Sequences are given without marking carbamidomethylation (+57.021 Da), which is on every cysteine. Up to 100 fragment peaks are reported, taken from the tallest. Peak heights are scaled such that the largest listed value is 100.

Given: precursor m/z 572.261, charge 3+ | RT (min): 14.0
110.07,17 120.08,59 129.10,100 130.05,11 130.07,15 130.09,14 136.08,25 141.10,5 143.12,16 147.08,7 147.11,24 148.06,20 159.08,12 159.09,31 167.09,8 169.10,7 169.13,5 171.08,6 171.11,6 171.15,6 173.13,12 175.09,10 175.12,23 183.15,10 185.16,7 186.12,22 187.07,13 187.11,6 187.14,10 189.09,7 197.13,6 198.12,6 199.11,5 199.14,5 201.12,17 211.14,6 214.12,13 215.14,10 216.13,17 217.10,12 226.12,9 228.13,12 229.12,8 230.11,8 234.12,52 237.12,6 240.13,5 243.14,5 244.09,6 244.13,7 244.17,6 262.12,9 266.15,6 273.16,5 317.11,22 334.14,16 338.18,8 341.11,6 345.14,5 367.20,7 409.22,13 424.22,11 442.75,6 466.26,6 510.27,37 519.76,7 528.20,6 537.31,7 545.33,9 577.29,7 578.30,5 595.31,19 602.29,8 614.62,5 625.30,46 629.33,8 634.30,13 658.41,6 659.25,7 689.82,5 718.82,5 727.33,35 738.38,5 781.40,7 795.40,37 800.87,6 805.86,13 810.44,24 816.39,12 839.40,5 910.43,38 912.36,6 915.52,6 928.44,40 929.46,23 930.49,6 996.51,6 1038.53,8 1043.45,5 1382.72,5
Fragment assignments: 175.12 y1+ | 338.18 y2+ | 409.22 y3+ | 510.27 y4+ | 625.30 y5+ | 738.38 y6+ | 795.40 y7+ | 910.43 y8+ | 1038.53 y9+ | 519.76 y9++ | 577.29 y10++ | 634.30 y11++ | 727.33 y13++ | 800.87 y14++ | 262.12 b2+ | 689.82 y12-H2O++ | 718.82 y13-NH3++ | 234.12 a2+ | 334.14 internal FGE | 120.08 imm F | 136.08 imm Y
Sequence: NFGENDKDGIDTAYR
P(correct): 0.99
Calculated monoisotopic mass: 1713.7594 Da; Explained intensity: 34%; Cleavages seen: 13 of 14; From protein: Alanine--tRNA ligase, mitochondrial (ALA1, P40825); Organism: Saccharomyces cerevisiae; Observed mass: 1713.761 Da; Order not fixed by the main ion series: G3-E4

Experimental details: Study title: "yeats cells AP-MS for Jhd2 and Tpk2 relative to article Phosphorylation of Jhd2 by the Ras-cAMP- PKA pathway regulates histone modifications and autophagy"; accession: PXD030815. Organism(s): Saccharomyces cerevisiae. Sample details: material: affinity-purified protein complexes from cell lysate; medium: YPD rich medium; time: grown to OD600 1.0; extract: anti-FLAG or IgG bead affinity purification, on-bead trypsin digest. The protein sample was treated with trypsin for digestion. Precursors were fragmented using HCD; instrument: Q Exactive HF.